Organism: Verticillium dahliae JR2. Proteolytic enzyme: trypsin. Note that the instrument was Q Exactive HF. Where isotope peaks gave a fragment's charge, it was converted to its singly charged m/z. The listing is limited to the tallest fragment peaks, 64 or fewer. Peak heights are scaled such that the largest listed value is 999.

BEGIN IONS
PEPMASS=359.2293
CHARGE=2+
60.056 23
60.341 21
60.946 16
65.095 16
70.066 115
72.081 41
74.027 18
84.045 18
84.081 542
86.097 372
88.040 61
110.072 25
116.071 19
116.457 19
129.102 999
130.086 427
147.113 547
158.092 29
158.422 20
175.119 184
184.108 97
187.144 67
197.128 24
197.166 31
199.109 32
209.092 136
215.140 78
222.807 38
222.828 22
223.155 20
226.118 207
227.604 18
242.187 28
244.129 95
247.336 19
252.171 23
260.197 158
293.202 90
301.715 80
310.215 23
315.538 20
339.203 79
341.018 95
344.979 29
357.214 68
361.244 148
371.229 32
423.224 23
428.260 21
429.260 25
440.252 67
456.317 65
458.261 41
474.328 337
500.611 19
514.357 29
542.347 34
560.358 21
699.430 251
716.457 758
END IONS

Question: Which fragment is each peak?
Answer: 147.113 y(1) | 260.197 y(2) | 361.244 y(3) | 474.328 y(4) | 244.129 b(3) | 357.214 b(4) | 458.261 b(5) | 130.086 y(1)-NH3 | 242.187 y(2)-H2O | 456.317 y(4)-H2O | 226.118 b(3)-H2O | 339.203 b(4)-H2O | 440.252 b(5)-H2O | 129.102 a(2) | 187.144 internal-LT-CO | 197.128 internal-LT-H2O | 215.140 internal-LT | 72.081 immonium V | 84.081 immonium K-NH3 | 86.097 immonium L/I

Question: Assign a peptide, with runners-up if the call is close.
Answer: VGSLTIK (probable)

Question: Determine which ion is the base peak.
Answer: The ion a(2) gives the peak at m/z 129.102; it corresponds to the first 2 residues (VG), charge 1+, minus CO.

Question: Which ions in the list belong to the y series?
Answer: y1, y2, y3 and y4.

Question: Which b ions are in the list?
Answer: b3, b4 and b5.

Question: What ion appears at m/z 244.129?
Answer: m/z 244.129 corresponds to b(3), i.e. the first 3 residues (VGS), charge 1+.